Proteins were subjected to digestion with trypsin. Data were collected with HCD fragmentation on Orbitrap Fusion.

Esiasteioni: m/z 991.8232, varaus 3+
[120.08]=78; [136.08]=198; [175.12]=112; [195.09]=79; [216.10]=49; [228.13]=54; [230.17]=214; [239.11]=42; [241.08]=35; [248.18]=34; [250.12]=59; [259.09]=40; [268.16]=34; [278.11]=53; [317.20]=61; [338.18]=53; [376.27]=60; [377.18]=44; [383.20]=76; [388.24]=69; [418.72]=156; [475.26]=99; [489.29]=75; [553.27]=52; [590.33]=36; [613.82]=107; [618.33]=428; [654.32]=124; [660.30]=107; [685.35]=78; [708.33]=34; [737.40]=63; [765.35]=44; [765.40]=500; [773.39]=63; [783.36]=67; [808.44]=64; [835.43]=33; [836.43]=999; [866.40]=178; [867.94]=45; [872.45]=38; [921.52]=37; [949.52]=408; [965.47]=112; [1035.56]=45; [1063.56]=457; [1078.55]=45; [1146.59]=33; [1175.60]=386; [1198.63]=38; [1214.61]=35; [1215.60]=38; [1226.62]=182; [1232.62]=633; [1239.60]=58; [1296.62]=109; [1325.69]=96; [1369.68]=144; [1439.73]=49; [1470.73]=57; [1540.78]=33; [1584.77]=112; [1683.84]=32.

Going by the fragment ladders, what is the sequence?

Neutral mass 2972.448 Da (precursor m/z 991.8232, 3+).

We read the y series from the C-terminus, starting from water plus a proton (19.018):
y1 175.12: +156.10 = R
y2 338.18: +163.06 = Y
y4 553.27: +215.09 = possibly N + T, or Q + S (order not shown)
y5 654.32: +101.05 = T
y6 783.36: +129.04 = E
y 1239.60: +456.24 = residues not identified by this step
y 1296.62: +57.02 = G
Gap between the last y ion and the whole peptide (MH+): 1676.84 = residues not identified by this step

The b ions, taken from the N-terminus, build up from a proton (1.007):
b1 317.20: +316.19 = S with the terminal +229.16
b2 388.24: +71.04 = A
b3 489.29: +101.05 = T
b4 618.33: +129.04 = E
b5 765.40: +147.07 = F
b6 836.43: +71.03 = A
b7 949.52: +113.09 = L/I
b8 1063.56: +114.04 = N
b9 1226.62: +163.06 = Y
b10 1325.69: +99.07 = V
b11 1439.73: +114.04 = N
b12 1540.78: +101.05 = T

Joining the ladders at b 1540.78 and y 1296.62: 137.06 = H

Together the steps give (tmt)-SATEFALNYVNTHG{456.24}ET{215.09}YR, with each open stretch written as its mass. I and L are not distinguished.

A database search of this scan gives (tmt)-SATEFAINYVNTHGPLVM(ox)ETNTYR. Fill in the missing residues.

PLVM(ox) accounts for the 456.24 gap (calc. 456.241).
NT accounts for the 215.09 gap (calc. 215.091).
Peptide mass: 2972.454 Da (calculated).

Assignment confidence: firm
Marked peaks: y1+ +R at 175.12, y2+ +Y at 338.18, y4+ +NT at 553.27, y5+ +T at 654.32, y6+ +E at 783.36, y10+ at 1239.60, y11+ +G at 1296.62, b1+ +(tmt)-S at 317.20, b2+ +A at 388.24, b3+ +T at 489.29, b4+ +E at 618.33, b5+ +F at 765.40, b6+ +A at 836.43, b7+ +I at 949.52, b8+ +N at 1063.56, b9+ +Y at 1226.62, b10+ +V at 1325.69, b11+ +N at 1439.73, b12+ +T at 1540.78, b14++ +HG at 867.94, y6-H2O+ at 765.35, y7-CH4SO+ at 866.40, y8-CH4SO+ at 965.47, y9-CH4SO+ at 1078.55, y10-CH4SO+ at 1175.60, y11-CH4SO+ at 1232.62, y12-CH4SO+ at 1369.68, y13-CH4SO+ at 1470.73, y14-CH4SO+ at 1584.77, y15-CH4SO+ at 1683.84, a4+ at 590.33, a5+ at 737.40, a6+ at 808.44, a7+ at 921.52, a8+ at 1035.56, a9+ at 1198.63, internal HG at 195.09, internal NT at 216.10, internal IN at 228.13, internal TH at 239.11, internal NY-CO at 250.12, internal GPL at 268.16, internal NY at 278.11, internal NYV at 377.18, imm F at 120.08, imm Y at 136.08, whole tag at 230.17